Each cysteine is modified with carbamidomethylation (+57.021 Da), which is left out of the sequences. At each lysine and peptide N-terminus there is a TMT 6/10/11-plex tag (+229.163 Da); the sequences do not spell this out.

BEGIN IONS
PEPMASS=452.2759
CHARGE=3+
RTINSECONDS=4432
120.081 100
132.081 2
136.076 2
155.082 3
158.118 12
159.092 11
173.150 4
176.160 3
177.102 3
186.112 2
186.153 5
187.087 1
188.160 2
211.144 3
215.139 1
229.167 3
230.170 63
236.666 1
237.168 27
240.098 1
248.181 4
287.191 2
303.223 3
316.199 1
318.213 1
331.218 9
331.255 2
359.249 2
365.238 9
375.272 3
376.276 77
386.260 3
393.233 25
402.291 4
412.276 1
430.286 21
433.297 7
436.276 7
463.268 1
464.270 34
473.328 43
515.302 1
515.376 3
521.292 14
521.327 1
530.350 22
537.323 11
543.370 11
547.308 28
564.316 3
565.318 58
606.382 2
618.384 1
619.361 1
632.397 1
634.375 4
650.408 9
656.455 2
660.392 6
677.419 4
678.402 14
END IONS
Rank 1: YATLFGPK
Posterior probability: 99%
Formula: C60[13C]8H105N11[15N]2O15
Precursor error: -0.3 ppm
Intensity explained: 77%
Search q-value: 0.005
Source protein: Cysteine-rich protein 2 (Crip2, Q9DCT8)
Protein positions: 58-65
Peptide ends: one end was not made by the enzyme
Ions assigned: {"y1": 376.28, "y2": 473.33, "y2^2": 237.17, "y3": 530.35, "y4": 677.42, "b1": 393.23, "b2": 464.27, "b3": 565.32, "b4": 678.40, "y1-NH3": 359.25, "b3-H2O": 547.31, "b4-H2O": 660.39, "a1": 365.24, "a2": 436.28, "a3": 537.32, "a4": 650.41, "internal-GP": 155.08, "internal-TL": 215.14, "imm. F": 120.08, "imm. Y": 136.08, "cleaved tag": 230.17}

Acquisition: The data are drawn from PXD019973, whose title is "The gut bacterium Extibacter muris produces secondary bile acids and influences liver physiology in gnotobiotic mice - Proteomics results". Sample species: Mus musculus. The sample: material: liver. Proteolytic enzyme: trypsin. MS instrument: Q Exactive HF.